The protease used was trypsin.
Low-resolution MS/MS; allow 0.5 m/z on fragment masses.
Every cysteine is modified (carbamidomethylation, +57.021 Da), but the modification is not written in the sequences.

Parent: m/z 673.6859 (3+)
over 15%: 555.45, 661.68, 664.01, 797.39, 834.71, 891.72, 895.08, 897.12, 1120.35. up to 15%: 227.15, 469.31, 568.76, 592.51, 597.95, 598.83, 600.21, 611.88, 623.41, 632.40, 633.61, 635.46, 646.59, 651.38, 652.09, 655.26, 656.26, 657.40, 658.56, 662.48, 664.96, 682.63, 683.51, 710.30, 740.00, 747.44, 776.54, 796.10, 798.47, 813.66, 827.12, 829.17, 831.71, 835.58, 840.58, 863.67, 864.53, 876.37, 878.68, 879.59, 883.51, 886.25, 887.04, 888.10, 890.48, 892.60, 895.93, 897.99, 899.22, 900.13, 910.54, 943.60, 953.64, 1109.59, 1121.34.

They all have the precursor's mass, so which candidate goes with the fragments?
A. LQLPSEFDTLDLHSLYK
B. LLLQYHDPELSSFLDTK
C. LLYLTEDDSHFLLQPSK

B

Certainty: secure
Identified fragments:
ion	m/z
y15++	897.12
y7	797.39
b9++	555.45
y14++	840.58
b11++	655.26
b10++	611.88
y10++	568.76
y13++	776.54
y16++	953.64
y6	710.30
y15-H2O++	888.10
b7	883.51
b2	227.15
y7 13C	798.47
y8	910.54
y5	623.41
b14++	829.17
b9	1109.59